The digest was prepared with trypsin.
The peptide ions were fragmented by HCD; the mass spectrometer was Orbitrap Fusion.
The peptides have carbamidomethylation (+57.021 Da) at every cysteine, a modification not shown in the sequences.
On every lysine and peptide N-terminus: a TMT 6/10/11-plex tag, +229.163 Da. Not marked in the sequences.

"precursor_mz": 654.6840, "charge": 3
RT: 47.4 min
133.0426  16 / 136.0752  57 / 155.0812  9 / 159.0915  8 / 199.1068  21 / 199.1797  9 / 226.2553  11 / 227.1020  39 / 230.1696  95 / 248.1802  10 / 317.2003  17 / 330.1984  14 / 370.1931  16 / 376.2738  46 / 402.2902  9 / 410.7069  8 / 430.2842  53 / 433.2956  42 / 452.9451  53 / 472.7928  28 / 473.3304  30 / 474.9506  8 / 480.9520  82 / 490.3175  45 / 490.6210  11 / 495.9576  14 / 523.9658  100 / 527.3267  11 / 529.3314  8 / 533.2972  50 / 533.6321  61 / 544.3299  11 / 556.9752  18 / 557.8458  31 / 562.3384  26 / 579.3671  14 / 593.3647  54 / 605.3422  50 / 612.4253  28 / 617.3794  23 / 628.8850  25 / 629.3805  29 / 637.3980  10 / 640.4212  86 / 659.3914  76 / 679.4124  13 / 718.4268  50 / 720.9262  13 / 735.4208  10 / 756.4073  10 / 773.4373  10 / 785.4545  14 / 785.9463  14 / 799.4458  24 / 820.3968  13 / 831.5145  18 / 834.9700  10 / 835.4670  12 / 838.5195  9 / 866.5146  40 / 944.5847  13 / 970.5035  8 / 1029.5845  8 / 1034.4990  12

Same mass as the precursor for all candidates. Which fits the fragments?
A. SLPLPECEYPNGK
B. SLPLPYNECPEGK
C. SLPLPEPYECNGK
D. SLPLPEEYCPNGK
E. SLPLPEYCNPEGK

Answer E: SLPLPEYCNPEGK.

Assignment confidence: almost certain, 99%
Marked peaks:
230.1696 → whole tag
640.4212 → b4
659.3914 → y4
136.0752 → imm. Y
430.2842 → b2
376.2738 → y1
433.2956 → y2
866.5146 → b6
612.4253 → a4
562.3384 → y3
317.2003 → b1
133.0426 → imm. C(cam)
330.1984 → y4++
544.3299 → y3-H2O
756.4073 → y5-NH3
773.4373 → y5
402.2902 → a2
838.5195 → a6
1029.5845 → b7